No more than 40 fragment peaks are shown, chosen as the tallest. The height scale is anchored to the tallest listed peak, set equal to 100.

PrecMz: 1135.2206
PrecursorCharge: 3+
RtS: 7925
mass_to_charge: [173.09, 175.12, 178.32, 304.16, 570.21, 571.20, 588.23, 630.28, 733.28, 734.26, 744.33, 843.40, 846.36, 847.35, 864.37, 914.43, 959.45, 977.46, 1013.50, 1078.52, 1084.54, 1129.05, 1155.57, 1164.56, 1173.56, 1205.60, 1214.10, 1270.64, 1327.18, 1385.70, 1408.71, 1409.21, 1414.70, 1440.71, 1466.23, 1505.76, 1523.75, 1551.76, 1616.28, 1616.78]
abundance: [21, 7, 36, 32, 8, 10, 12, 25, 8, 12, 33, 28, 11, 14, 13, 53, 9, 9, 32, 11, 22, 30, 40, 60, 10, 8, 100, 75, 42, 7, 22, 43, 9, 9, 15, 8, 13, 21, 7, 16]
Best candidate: TAEGNDYLIVATTRPETMLGDAAVAVNPNDER 0.99
Modified residues: none | Molecular formula: C143H231N41O53S | Mass error: +1.1 ppm | Backbone bonds with an ion: 21 of 31 | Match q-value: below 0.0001 | Order not fixed by the main ion series: T1-A2, G4-N5, T13-R14, P15-M18, L19-D21, P28-D30
Interpreted peaks: b_2 (173.09), y_1 (175.12), y_2 (304.16), b_6-H2O (570.21), b_6-NH3 (571.20), b_6 (588.23), y_5 (630.28), b_7-H2O (733.28), b_7-NH3 (734.26), y_6 (744.33), y_7 (843.40), b_8-H2O (846.36), b_8-NH3 (847.35), b_8 (864.37), y_8 (914.43), b_9-H2O (959.45), b_9 (977.46), y_9 (1013.50), y_20^2 (1078.52), y_10 (1084.54), y_21^2 (1129.05), y_11 (1155.57), y_22^2 (1164.56), y_23^2 (1214.10), y_24^2 (1270.64), y_25^2 (1327.18), y_26^2 (1408.71), y_26^2+i (1409.21), y_14 (1440.71), y_27^2 (1466.23), b_14 (1505.76), y_29^2 (1551.76), y_30^2 (1616.28), y_30^2+i (1616.78)

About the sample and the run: Experimental condition: organism: Homo sapiens; method: Orbitrap Fusion Lumos, trypsin digest, EThcD. Protein cleavage by trypsin. Peptide fragmentation: HCD.